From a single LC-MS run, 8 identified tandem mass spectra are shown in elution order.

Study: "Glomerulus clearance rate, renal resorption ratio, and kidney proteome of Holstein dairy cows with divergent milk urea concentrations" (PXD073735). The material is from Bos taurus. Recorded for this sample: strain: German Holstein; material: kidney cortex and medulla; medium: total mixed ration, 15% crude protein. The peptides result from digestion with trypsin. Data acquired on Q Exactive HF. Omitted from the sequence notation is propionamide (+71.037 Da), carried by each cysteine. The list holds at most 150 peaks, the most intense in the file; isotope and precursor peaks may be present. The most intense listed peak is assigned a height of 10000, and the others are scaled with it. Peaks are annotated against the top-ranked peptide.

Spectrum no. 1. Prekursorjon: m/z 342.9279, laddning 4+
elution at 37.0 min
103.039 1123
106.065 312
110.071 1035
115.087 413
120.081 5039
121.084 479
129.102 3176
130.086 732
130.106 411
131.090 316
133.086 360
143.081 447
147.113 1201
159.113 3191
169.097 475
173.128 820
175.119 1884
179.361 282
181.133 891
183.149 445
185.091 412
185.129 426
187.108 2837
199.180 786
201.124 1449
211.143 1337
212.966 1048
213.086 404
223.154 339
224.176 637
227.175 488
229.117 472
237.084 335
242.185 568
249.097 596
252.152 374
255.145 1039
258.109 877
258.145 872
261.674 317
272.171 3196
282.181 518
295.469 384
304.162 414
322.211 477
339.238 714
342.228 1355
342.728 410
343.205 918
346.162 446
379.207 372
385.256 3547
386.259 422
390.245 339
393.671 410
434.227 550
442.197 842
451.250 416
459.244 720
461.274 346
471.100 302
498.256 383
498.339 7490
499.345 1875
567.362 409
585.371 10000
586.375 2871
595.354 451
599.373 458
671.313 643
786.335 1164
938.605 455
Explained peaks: [(110.07, "H immonium"), (120.08, "F immonium"), (121.08, "F immonium iso1"), (175.12, "y1"), (224.18, "b2-H2O"), (242.19, "b2"), (304.16, "y2"), (322.21, "b3-NH3"), (339.24, "b3"), (393.67, "y6^2"), (442.20, "y7^2"), (671.31, "y5"), (786.34, "y6")]
Peptide: KLPFPDETHER (prob. 99%)
Modifications: none; Precursor mass error: -0.6 ppm; Organism: Bos taurus

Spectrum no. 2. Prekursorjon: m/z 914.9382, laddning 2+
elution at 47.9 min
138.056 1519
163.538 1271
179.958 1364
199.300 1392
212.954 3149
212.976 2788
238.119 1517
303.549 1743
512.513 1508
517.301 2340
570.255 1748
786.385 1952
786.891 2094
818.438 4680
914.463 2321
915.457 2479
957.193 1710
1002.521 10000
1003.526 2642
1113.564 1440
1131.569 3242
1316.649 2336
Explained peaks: [(517.30, "y4"), (570.26, "b6"), (786.39, "y15^2"), (786.89, "y15^2 iso1"), (818.44, "y7"), (1002.52, "y9"), (1003.53, "y9 iso1"), (1113.56, "y10-H2O"), (1131.57, "y10"), (1316.65, "y12")]
Peptide: EQGPTGQEPSPGFLEQK (prob. 90%)
Modifications: none; Precursor mass error: -1.1 ppm; Organism: Bos taurus

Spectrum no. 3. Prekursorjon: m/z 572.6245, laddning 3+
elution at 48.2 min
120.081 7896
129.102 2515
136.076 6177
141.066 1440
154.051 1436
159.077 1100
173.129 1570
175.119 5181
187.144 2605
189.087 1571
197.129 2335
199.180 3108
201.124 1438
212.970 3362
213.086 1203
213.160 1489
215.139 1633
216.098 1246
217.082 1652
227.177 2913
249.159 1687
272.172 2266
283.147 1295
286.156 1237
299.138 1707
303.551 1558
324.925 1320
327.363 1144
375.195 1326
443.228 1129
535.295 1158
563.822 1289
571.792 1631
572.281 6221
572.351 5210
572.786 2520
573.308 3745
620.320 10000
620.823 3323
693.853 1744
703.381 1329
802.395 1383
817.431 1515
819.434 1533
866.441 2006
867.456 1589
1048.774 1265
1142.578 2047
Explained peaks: [(120.08, "F immonium"), (175.12, "y1"), (187.14, "a2"), (197.13, "b2-H2O"), (215.14, "b2"), (375.20, "y3"), (443.23, "int. KDQA"), (620.32, "y11^2"), (620.82, "y11^2 iso1"), (693.85, "y12^2"), (1142.58, "y10")]
Peptide: LTDFPPIKDQADEAR (prob. 90%)
Modifications: none; Precursor mass error: -0.5 ppm; Organism: Bos taurus

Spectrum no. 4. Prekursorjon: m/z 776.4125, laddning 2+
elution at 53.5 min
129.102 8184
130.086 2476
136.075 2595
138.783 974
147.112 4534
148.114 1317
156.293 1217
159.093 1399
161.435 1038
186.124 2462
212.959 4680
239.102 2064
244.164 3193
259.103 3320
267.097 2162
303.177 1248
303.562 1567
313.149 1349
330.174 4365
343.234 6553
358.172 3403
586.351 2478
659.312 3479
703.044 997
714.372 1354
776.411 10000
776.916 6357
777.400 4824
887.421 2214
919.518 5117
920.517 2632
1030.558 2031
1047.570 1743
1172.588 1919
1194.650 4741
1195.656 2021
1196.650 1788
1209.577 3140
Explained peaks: [(129.10, "y1-H2O"), (130.09, "y1-NH3"), (136.08, "Y immonium"), (147.11, "y1"), (148.11, "y1 iso1"), (259.10, "b3"), (330.17, "a4"), (343.23, "y3"), (358.17, "b4"), (586.35, "y5"), (776.41, "precursor^2"), (776.92, "precursor^2 iso1"), (919.52, "y8"), (920.52, "y8 iso1"), (1030.56, "y9-NH3"), (1047.57, "y9"), (1194.65, "y10"), (1195.66, "y10 iso1"), (1196.65, "y10 iso2"), (1209.58, "b11")]
Peptide: GSNVFQGYLKDPVK (prob. 99%)
Modifications: none; Precursor mass error: +0.7 ppm; Organism: Bos taurus

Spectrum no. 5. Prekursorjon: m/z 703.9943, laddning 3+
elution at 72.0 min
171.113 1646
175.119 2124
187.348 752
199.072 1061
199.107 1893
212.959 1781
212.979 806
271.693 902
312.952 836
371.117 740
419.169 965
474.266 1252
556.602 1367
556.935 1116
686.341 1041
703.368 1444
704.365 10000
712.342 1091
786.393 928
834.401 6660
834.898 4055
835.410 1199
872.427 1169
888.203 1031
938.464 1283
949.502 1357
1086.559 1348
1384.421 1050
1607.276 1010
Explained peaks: [(171.11, "int. PT-CO"), (175.12, "y1"), (199.11, "int. PT"), (474.27, "y4"), (712.34, "y11^2"), (834.40, "y13^2"), (834.90, "y13^2 iso1"), (949.50, "y8"), (1086.56, "y9")]
Peptide: EDPTPFCYHNTFLLADR (prob. 90%)
Modifications: only the fixed ones; Precursor mass error: -0.7 ppm; Organism: Bos taurus

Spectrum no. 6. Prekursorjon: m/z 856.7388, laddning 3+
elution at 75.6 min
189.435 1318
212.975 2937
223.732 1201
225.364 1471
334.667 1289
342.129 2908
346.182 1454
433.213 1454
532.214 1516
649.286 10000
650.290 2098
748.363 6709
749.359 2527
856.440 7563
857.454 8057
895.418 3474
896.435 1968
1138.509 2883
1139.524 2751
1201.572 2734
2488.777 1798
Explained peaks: [(342.13, "int. PDE"), (346.18, "y4"), (433.21, "y5"), (649.29, "y7"), (650.29, "y7 iso1"), (748.36, "y8"), (895.42, "y9"), (1138.51, "y11")]
Peptide: SSPDEPLKWQYVDQFVSESGGGR (prob. 90%)
Modifications: none; Precursor mass error: +0.7 ppm; Organism: Bos taurus

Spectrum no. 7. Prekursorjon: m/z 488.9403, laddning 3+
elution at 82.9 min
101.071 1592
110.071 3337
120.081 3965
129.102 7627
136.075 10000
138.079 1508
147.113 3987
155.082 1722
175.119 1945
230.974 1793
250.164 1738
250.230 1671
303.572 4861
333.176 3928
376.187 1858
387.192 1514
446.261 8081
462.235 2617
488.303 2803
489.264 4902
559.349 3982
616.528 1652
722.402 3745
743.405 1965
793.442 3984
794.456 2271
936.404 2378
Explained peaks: [(101.07, "Q immonium"), (129.10, "y1-H2O"), (136.08, "Y immonium"), (147.11, "y1"), (155.08, "int. GP"), (333.18, "y3"), (446.26, "y4"), (462.24, "b4"), (559.35, "y5"), (722.40, "y6"), (743.41, "b7"), (793.44, "y7")]
Peptide: LQYGPLAYILGEK (prob. 99%)
Modifications: none; Precursor mass error: -2.3 ppm; Organism: Bos taurus

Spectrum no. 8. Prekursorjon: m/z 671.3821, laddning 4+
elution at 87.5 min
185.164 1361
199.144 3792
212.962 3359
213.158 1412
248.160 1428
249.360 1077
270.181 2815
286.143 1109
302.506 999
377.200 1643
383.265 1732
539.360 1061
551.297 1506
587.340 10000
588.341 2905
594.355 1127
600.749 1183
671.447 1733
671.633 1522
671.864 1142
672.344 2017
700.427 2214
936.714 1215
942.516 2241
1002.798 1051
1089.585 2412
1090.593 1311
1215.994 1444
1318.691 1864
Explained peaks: [(185.16, "int. LV-CO"), (199.14, "b2"), (213.16, "int. LV"), (248.16, "y2"), (270.18, "b3"), (377.20, "y3"), (383.27, "b4"), (539.36, "b6"), (587.34, "y5"), (588.34, "y5 iso1"), (700.43, "y6"), (942.52, "y8"), (1089.59, "y9"), (1090.59, "y9 iso1"), (1318.69, "y11")]
Peptide: VVALVGVATAVDGLVTQFNQLPIETK (prob. 90%)
Modifications: none; Precursor mass error: -0.4 ppm; Organism: Bos taurus